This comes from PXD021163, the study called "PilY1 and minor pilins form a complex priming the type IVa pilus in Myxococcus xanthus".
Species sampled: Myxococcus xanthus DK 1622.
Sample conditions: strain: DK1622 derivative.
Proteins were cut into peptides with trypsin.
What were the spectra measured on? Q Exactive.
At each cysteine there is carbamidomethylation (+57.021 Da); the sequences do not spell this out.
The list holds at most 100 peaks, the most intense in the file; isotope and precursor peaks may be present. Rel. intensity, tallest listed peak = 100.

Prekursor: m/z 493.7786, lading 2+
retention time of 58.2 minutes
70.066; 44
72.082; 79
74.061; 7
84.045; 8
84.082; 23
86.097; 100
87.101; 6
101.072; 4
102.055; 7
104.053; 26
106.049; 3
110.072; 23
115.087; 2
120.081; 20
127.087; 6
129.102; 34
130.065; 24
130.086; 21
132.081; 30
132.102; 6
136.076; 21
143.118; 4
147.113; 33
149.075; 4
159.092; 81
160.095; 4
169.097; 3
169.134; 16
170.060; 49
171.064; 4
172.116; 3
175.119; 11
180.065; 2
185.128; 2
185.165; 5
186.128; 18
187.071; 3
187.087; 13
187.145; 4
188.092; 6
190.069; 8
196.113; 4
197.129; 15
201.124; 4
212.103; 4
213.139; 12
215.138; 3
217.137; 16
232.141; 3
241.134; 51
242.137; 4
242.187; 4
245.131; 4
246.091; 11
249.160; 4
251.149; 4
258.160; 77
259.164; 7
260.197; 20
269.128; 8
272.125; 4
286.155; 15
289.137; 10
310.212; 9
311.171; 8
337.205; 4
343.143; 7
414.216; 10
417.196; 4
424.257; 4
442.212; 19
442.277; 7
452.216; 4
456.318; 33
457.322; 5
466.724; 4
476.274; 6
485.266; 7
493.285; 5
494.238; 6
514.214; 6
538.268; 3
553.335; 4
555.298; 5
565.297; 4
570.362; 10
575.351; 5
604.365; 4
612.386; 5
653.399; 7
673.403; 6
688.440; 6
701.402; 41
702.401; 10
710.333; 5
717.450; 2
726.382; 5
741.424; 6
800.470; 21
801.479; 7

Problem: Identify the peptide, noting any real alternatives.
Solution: WVMNPVIK - 99%

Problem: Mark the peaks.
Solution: [(70.066, "imm P"), (72.082, "imm V"), (84.082, "imm K-NH3"), (86.097, "imm L/I"), (87.101, "imm L/I iso1"), (104.053, "imm M"), (129.102, "y1-H2O+"), (130.086, "y1-NH3+"), (147.113, "y1+"), (159.092, "imm W"), (160.095, "imm W iso1"), (169.134, "internal PV-CO"), (197.129, "internal PV"), (212.103, "internal NP"), (242.187, "y2-H2O+"), (246.091, "internal MN"), (258.160, "a2+"), (259.164, "a2+ iso1"), (260.197, "y2+"), (286.155, "b2+"), (310.212, "internal PVI"), (311.171, "internal NPV"), (343.143, "internal MNP"), (417.196, "b3+"), (424.257, "internal NPVI"), (442.212, "internal VMNP"), (456.318, "y4+"), (457.322, "y4+ iso1"), (485.266, "p-NH3++"), (514.214, "b4-NH3+"), (553.335, "y5-NH3+"), (570.362, "y5+"), (701.402, "y6+"), (702.401, "y6+ iso1"), (710.333, "b6-NH3+"), (800.470, "y7+"), (801.479, "y7+ iso1")]

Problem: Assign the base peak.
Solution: That peak, m/z 86.097, is imm L/I: the immonium ion of leucine or isoleucine.

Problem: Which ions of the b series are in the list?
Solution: b2 and b3.

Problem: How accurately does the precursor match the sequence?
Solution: Calculated m/z: 493.7782; error: +0.7 ppm.